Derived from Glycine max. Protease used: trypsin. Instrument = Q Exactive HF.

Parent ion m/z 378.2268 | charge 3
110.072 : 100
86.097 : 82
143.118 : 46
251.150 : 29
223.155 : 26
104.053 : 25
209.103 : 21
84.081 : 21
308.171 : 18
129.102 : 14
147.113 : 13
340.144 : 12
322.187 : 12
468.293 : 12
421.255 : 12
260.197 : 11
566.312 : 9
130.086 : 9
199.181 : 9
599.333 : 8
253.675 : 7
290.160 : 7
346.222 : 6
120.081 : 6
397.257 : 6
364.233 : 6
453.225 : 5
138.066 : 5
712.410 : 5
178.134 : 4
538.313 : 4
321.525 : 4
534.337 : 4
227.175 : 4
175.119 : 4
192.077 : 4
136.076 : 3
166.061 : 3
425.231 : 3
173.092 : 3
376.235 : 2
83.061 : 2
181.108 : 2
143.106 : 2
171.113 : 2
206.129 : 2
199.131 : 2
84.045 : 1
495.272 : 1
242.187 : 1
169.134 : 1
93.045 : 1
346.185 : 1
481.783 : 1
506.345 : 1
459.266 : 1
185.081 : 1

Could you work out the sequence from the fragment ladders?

Taking the precursor at m/z 378.2268 with its charge of 3+, we get a neutral mass of 1131.659 Da.

With water plus a proton (19.018) as the starting point, the y ladder from the C-terminus reads:
y1 147.113: +128.095 = K
y2 260.197: +113.084 = L/I
y3 397.257: +137.060 = H
y4 468.293: +71.036 = A
y5 599.333: +131.040 = M
y6 712.410: +113.077 = L/I
Beyond the last y ion, up to the whole peptide (MH+): 420.26 = a gap (residues unknown)

From a start of one proton (1.007), the b ions read from the N-terminal end:
b2 171.113: +170.106 = a gap consistent with A + V, or G + L/I
b3 308.171: +137.058 = H
b4 421.255: +113.084 = L/I
b5 534.337: +113.082 = L/I

Combined: [gap 170.106]HLLMAHLK. These steps give only the mass of each gap. Mass does not tell L from I, so L stands for either.

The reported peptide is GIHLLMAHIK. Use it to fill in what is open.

170.106 = GI (calculated 170.106)
Calculated mass 1131.659 Da; observed 1131.659 Da.

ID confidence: very high
Annotated peaks: 84.081 K-NH3 immonium | 86.097 L/I immonium | 104.053 M immonium | 110.072 H immonium | 129.102 y1-H2O | 130.086 y1-NH3 | 143.118 a2 | 147.113 y1 | 171.113 b2 | 181.108 int(AH-CO) | 199.131 y3^2 | 199.181 int(LL-CO) | 209.103 int(AH) | 223.155 int(IH-CO) | 227.175 int(LL) | 242.187 y2-H2O | 251.150 int(IH) | 260.197 y2 | 290.160 b3-H2O | 308.171 b3 | 321.525 y8^3 | 322.187 int(AHI) | 340.144 int(MAH) | 364.233 int(IHL) | 397.257 y3 | 421.255 b4 | 453.225 int(LMAH) | 468.293 y4 | 481.783 y8^2 | 495.272 int(HLLM) | 506.345 a5 | 534.337 b5 | 599.333 y5 | 712.410 y6